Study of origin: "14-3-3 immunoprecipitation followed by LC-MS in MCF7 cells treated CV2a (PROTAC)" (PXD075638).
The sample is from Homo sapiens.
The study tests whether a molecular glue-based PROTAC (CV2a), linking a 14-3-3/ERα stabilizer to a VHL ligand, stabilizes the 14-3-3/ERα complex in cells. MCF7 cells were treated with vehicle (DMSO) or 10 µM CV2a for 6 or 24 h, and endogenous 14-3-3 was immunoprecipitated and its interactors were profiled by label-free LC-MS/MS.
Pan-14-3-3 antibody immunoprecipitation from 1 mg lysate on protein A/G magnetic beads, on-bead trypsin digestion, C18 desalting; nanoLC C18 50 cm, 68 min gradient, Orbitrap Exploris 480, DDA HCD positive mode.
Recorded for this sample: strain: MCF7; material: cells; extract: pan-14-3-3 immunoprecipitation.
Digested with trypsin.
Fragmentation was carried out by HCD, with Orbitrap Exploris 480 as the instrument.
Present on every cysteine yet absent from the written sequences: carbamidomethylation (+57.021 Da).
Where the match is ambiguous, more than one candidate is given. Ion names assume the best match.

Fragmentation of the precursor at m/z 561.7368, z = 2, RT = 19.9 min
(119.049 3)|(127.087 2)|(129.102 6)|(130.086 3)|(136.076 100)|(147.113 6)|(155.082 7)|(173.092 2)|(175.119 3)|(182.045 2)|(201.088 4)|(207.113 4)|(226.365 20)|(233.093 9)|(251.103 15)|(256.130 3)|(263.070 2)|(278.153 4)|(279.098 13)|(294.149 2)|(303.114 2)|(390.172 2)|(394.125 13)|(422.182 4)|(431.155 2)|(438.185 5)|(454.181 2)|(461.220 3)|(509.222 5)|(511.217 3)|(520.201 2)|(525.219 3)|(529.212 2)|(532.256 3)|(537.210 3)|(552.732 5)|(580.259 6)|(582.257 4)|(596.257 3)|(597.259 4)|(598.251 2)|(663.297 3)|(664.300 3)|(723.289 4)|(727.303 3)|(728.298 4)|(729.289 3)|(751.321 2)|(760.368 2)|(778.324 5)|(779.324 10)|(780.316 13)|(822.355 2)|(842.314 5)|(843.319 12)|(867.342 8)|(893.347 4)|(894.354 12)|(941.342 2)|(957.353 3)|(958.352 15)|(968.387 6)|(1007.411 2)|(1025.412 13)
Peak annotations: 175.119 is y1 +R | 422.182 is y3 +SC | 537.210 is y4 +D | 723.289 is y5 +W | 780.316 is y6 +G | 867.342 is y7 +S | 968.387 is y8 +T | 1025.412 is y9 +G | 155.082 is b2 +PG | 256.130 is b3 +T | 1007.411 is y9-18 | 127.087 is a2 | 552.732 is p-18^2
Top hit: PGTSGWDSCR
Certainty: 99%
Molecular formula: C45H67N15O17S; Explained intensity: 17%; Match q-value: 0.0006; Protein match: Keratin, type II cytoskeletal 80 (KRT80, Q6KB66); Order taken from the database: S8-C9